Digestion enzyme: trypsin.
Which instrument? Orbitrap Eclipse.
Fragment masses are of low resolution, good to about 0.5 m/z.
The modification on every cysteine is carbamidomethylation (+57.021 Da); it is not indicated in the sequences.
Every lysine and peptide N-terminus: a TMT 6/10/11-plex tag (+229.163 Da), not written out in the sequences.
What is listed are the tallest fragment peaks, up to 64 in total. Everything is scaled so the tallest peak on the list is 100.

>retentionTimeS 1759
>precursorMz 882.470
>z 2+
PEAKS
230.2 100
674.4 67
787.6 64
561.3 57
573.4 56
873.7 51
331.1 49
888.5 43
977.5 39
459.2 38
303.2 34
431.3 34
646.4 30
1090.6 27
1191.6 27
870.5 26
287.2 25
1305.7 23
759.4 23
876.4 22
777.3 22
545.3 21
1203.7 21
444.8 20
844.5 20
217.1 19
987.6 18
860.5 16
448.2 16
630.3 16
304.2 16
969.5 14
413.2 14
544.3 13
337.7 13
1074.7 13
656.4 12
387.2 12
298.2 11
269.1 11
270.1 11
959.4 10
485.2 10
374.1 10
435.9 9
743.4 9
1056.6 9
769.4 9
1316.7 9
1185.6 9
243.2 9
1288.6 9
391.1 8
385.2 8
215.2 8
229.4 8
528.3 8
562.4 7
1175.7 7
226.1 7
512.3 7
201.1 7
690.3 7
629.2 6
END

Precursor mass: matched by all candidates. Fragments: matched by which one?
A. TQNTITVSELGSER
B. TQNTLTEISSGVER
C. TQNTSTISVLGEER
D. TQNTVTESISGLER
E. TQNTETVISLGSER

(A)
The b and y ions that match come to 22 for A, 14 for B, 9 for C, 11 for D and 15 for E.

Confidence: 0.99
Assignments: b(4) = 674.4, b(5) = 787.6, y(5) = 561.3, b(3) = 573.4, prec-H2O++ = 873.7, b(1) = 331.1, b(6) = 888.5, y(9) = 977.5, b(2) = 459.2, a(1) = 303.2, a(2) = 431.3, a(4) = 646.4, y(10) = 1090.6, y(11) = 1191.6, b(6)-H2O = 870.5, y(12) = 1305.7, a(5) = 759.4, y(8) = 876.4, y(7) = 777.3, a(3) = 545.3, b(9) = 1203.7, b(7) = 987.6, a(6) = 860.5, y(4) = 448.2, y(2) = 304.2, b(7)-H2O = 969.5, y(5)-NH3 = 544.3, b(8) = 1074.7, b(4)-H2O = 656.4, y(3)-NH3 = 374.1, b(8)-H2O = 1056.6, b(5)-H2O = 769.4, b(10) = 1316.7, b(9)-H2O = 1185.6, y(3) = 391.1, y(5) isotope = 562.4, a(9) = 1175.7, y(6) = 690.3